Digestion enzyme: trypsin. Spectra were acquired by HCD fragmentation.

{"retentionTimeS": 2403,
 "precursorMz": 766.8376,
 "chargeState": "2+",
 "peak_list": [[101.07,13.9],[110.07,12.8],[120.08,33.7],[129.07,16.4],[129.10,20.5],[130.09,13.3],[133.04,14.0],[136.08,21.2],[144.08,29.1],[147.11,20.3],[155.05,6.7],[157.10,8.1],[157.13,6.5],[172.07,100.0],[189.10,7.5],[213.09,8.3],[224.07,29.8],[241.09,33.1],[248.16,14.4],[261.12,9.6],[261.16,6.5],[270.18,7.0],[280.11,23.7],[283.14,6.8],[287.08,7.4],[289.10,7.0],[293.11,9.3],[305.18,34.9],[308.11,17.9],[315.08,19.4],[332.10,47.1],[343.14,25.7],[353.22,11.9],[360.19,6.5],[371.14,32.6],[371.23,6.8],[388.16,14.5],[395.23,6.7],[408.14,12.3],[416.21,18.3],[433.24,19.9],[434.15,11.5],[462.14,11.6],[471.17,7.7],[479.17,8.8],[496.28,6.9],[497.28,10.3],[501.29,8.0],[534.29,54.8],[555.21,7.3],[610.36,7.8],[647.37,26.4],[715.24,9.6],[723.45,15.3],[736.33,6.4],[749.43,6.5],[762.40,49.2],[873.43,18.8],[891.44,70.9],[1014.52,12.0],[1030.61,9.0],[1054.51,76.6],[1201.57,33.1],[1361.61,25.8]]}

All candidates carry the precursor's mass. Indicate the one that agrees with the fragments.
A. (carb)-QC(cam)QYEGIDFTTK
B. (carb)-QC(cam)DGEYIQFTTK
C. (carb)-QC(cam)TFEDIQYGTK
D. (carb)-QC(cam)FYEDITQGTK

D
Ion matches (b and y): 7 for A, 7 for B, 7 for C and 14 for D.

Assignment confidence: 85%
Identified fragments: {"imm. Q": 101.07, "imm. F": 120.08, "y1-18": 129.10, "y1-17": 130.09, "imm. C(cam)": 133.04, "imm. Y": 136.08, "a1": 144.08, "y1": 147.11, "b1": 172.07, "y2": 248.16, "internal C(cam)F-28": 280.11, "internal YE": 293.11, "y3": 305.18, "internal C(cam)F": 308.11, "b2-17": 315.08, "b2": 332.10, "internal YED": 408.14, "y4-17": 416.21, "y4": 433.24, "b3-17": 462.14, "internal C(cam)FY": 471.17, "b3": 479.17, "y5": 534.29, "internal FYED": 555.21, "y6": 647.37, "y7": 762.40, "y8-18": 873.43, "y8": 891.44, "y9": 1054.51, "y10": 1201.57, "y11": 1361.61}